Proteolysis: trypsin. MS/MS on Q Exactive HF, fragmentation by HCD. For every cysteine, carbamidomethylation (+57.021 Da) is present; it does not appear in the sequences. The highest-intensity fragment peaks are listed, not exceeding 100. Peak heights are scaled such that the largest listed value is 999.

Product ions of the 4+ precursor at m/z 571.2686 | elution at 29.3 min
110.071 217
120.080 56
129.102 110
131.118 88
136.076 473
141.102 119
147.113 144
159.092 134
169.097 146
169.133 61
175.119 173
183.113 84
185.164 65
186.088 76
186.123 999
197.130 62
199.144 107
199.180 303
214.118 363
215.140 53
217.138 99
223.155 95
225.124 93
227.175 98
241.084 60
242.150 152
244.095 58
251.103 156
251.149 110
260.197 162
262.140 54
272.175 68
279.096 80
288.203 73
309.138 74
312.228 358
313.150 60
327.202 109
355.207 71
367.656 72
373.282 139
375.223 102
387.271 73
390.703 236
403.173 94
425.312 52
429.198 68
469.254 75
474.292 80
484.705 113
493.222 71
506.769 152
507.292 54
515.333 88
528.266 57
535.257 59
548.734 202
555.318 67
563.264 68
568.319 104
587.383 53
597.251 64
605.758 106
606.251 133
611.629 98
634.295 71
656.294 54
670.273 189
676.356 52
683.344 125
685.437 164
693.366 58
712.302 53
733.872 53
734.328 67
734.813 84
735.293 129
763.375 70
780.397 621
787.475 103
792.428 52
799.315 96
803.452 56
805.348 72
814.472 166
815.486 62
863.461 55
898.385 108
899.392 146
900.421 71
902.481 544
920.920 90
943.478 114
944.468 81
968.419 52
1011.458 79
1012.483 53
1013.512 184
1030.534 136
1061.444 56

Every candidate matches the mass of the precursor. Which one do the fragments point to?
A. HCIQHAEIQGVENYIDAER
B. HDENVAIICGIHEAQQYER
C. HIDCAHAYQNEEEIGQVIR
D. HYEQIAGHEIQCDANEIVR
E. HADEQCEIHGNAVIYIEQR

It's C: HIDCAHAYQNEEEIGQVIR. b and y ions that find a matching peak: 1 for A, 2 for B, 18 for C, 2 for D and 1 for E.

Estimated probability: 99%
Peak identities: 175.119 [y1 +R], 288.203 [y2 +I], 387.271 [y3 +V], 515.333 [y4 +Q], 685.437 [y6 +IG], 814.472 [y7 +E], 251.149 [b2 +HI], 597.251 [b5 +DCA], 367.656 [b6^2+ +H], 805.348 [b7 +A], 403.173 [b7^2+], 968.419 [b8 +Y], 484.705 [b8^2+], 548.734 [b9^2+ +Q], 605.758 [b10^2+ +N], 670.273 [b11^2+ +E], 734.813 [b12^2+ +E], 799.315 [b13^2+ +E], 555.318 [y5-NH3], 528.266 [y9-NH3^2+], 223.155 [a2], 429.198 [internal-EEIG], 110.071 [imm(H)], 136.076 [imm(Y)]
Likely also present: NVIIWGNHSSTQYPDVNHAK (4+), giving 147.113 [y1], 214.118 [b2], 327.202 [b3], 355.207 [y3], 469.254 [y4], 568.319 [y5], 683.344 [y6], 780.397 [y7]